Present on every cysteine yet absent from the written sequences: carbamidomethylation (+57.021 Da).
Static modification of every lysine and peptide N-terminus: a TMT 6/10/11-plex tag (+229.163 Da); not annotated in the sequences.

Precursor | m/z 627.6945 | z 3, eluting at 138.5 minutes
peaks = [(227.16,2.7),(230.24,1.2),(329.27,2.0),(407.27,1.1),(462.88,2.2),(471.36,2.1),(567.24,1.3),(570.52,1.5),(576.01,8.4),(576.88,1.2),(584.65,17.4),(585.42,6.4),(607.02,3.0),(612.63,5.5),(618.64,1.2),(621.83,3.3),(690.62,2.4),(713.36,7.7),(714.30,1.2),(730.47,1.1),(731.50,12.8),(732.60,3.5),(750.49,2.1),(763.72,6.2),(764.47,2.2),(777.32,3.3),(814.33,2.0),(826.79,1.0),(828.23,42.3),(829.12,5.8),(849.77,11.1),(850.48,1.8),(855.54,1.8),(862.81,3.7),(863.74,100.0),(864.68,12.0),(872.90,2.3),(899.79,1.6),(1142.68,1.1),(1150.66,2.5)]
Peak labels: [(227.16, "y2 +AH"), (713.36, "y7"), (1150.66, "y11"), (329.27, "b1 +V"), (471.36, "b3 +AA"), (731.50, "b5 +LF"), (690.62, "b12^2+"), (828.23, "b14^2+ +FQ"), (863.74, "b15^2+ +A"), (576.01, "y11^2+ or b9-H2O^2+"), (584.65, "b9^2+ or b4"), (621.83, "p-H2O^3+"), (714.30, "y7 M+1"), (732.60, "b5 M+1")]
Interpretation: VAALFPALRPGGFQAH
Certainty: 99%
Error: -0.4 ppm; Intensity explained: 71%; Backbone bonds with an ion: 7 of 15; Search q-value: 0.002; Source protein: Sequestosome-1 (SQSTM1, Q13501); Protein positions: 51-66; Precursor neutral mass: 1880.062 Da; Peptide ends: one end was not made by the enzyme; Residues whose order the peaks leave open: L4-F5, P6-R9, P10-G12, F13-Q14

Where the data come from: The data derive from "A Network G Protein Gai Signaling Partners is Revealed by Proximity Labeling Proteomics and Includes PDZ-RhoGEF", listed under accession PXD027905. This sample is of Homo sapiens origin. Digested with trypsin. Instrument: Orbitrap Fusion; fragmentation: CID. Fragments were measured at unit resolution, so match them within 0.5 m/z.